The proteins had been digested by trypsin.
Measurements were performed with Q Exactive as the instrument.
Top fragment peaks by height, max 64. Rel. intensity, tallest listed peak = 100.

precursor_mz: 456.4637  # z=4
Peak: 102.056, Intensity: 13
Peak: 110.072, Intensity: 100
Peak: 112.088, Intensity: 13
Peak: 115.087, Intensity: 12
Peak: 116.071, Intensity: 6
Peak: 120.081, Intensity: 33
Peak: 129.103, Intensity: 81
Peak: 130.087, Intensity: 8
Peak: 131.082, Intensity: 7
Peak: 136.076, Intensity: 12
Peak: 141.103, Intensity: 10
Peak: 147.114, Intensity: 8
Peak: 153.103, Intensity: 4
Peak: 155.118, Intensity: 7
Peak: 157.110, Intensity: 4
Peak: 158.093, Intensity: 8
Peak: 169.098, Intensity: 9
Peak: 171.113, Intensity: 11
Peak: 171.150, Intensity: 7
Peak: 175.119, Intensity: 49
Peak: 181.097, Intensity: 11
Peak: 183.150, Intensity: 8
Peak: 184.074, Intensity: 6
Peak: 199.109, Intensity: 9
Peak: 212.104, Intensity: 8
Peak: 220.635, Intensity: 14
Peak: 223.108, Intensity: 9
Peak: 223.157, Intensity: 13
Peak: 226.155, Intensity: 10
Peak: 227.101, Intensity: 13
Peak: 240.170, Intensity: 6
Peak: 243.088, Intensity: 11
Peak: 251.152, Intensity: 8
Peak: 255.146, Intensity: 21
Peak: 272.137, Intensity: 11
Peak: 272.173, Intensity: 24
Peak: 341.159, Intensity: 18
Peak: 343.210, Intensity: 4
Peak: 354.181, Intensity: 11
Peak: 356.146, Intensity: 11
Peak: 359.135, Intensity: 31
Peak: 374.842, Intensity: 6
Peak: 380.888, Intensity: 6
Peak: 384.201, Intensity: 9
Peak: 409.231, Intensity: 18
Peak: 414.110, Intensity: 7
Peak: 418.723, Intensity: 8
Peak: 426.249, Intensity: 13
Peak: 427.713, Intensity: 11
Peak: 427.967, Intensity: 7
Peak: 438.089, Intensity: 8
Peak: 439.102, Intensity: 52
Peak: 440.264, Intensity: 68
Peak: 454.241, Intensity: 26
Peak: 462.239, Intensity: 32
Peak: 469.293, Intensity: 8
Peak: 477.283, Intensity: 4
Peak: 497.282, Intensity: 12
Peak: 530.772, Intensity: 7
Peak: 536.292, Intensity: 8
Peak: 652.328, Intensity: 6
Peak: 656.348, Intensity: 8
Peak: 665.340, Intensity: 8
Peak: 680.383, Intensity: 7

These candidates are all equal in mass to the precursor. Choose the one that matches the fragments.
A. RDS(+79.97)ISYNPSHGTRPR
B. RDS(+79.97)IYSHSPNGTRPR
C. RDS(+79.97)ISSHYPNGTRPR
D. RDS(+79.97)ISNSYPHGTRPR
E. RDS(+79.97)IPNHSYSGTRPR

Selected: E, RDS(+79.97)IPNHSYSGTRPR. A count of matched b and y ions gives 5 for A, 4 for B, 4 for C, 4 for D and 7 for E.

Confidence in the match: firm, 99%
Peak identities:
110.072,immonium H
112.088,immonium R-17
136.076,immonium Y
157.110,y1-18
158.093,y1-17
175.119,y1
255.146,y2-17
272.137,b2
272.173,y2
341.159,b3-98
354.181,y9^3
418.723,y7^2
454.241,b4-98
462.239,y8^2
530.772,y9^2
656.348,y6-17
665.340,b6-98